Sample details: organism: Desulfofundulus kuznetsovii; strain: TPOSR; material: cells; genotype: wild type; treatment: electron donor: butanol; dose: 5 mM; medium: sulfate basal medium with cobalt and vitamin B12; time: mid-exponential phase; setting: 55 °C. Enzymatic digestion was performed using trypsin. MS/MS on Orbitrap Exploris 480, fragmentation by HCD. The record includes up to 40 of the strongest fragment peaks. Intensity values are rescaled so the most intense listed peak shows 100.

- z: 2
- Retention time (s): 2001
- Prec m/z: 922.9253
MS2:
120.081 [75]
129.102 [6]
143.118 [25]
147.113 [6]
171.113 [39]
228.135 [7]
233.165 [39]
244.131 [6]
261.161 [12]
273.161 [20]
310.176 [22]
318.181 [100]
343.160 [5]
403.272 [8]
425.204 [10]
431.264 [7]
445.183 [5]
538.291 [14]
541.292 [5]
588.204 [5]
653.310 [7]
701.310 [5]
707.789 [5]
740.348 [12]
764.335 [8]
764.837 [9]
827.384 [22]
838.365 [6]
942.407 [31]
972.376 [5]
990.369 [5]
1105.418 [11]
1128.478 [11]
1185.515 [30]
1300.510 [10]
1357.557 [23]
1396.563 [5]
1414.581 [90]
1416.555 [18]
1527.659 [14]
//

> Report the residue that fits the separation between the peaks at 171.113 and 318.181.
Gap of 147.068 observed, consistent with residue mass 147.068 for phenylalanine (F).

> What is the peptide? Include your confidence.
- AVFIGGDGWDSSDLDYK: very high, 99%

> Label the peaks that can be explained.
120.08 (Imm-F) | 129.10 (y1-H2O+) | 143.12 (a2+) | 147.11 (y1+) | 171.11 (b2+) | 228.14 (internal IGG) | 233.17 (internal FI-CO) | 261.16 (internal FI) | 310.18 (y2+) | 318.18 (b3+) | 343.16 (internal IGGD) | 403.27 (a4+) | 425.20 (y3+) | 431.26 (b4+) | 538.29 (y4+) | 653.31 (y5+) | 707.79 (y13++) | 740.35 (y6+) | 764.34 (y14++) | 764.84 (y14++ iso1) | 827.38 (y7+) | 942.41 (y8+) | 1128.48 (y9+) | 1185.52 (y10+) | 1357.56 (y12+) | 1396.56 (y13-H2O+) | 1414.58 (y13+) | 1527.66 (y14+)

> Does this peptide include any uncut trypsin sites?
Missed cleavages: none.